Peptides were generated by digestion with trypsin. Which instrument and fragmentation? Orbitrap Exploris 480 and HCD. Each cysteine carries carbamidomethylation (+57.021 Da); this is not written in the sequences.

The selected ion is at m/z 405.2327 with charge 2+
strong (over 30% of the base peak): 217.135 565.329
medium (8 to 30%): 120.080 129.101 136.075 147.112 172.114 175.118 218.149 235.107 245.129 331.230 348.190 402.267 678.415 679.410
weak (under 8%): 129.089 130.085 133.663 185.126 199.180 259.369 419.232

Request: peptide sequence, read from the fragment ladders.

Converting the precursor at m/z 405.2327 (2+) to neutral mass gives 808.451 Da.

The y ions, taken from the C-terminus, build up from water plus a proton (19.018):
y1 147.112: +128.094 = K
y2 218.149: +71.037 = A
y3 331.230: +113.081 = L/I
y4 402.267: +71.037 = A
y5 565.329: +163.062 = Y
y6 678.415: +113.086 = L/I
Going from the last y ion to the whole peptide (MH+): 131.04 = M

The matched peptide reads MLYALAK and has a calculated mass of 808.452 Da. Telling L from I takes more than these masses.

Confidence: firm, 99%
Annotated peaks: 147.11 (y1+), 218.15 (y2+), 331.23 (y3+), 402.27 (y4+), 565.33 (y5+), 678.42 (y6+), 245.13 (b2+), 129.10 (y1-H2O+), 130.09 (y1-NH3+), 217.14 (a2+), 185.13 (int(AL)), 235.11 (int(YA)), 348.19 (int(LYA)), 136.08 (imm Y)